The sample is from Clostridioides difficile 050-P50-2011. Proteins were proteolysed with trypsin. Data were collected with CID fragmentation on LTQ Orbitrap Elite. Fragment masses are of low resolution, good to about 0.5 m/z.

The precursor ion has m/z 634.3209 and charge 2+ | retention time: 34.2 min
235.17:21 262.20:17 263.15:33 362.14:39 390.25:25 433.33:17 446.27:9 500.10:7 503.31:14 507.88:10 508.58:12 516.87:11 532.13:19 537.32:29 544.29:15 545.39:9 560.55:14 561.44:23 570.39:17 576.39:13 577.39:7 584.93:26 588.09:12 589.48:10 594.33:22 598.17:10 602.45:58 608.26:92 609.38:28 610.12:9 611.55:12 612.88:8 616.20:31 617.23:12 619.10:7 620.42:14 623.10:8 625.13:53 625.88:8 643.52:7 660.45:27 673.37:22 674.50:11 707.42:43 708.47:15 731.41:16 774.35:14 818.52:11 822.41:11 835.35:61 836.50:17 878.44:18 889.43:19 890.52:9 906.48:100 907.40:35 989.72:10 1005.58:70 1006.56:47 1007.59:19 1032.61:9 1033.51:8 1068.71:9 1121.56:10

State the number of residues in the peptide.
12 residues long.

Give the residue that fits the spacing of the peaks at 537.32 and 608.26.
A difference of 70.94 is observed; it matches alanine (A), residue mass 71.04.

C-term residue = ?
That is lysine (K).

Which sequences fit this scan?
VYVAQVAM(ox)GADK 0.99

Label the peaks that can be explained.
a2 235.17; y2 262.20; b2 263.15; b3 362.14; y4 390.25; b4 433.33; y10++ 503.31; y5 537.32; b5-NH3 544.29; b5 561.44; y11++ 584.93; y6 608.26; y6 isotope 609.38; p-H2O++ 625.13; b6-NH3 643.52; b6 660.45; y7 707.42; y7 isotope 708.47; b7 731.41; y8 835.35; y8 isotope 836.50; b8 878.44; y9-NH3 889.43; y9-NH3 isotope 890.52; y9 906.48; y9 isotope 907.40; y10 1005.58; b11 1121.56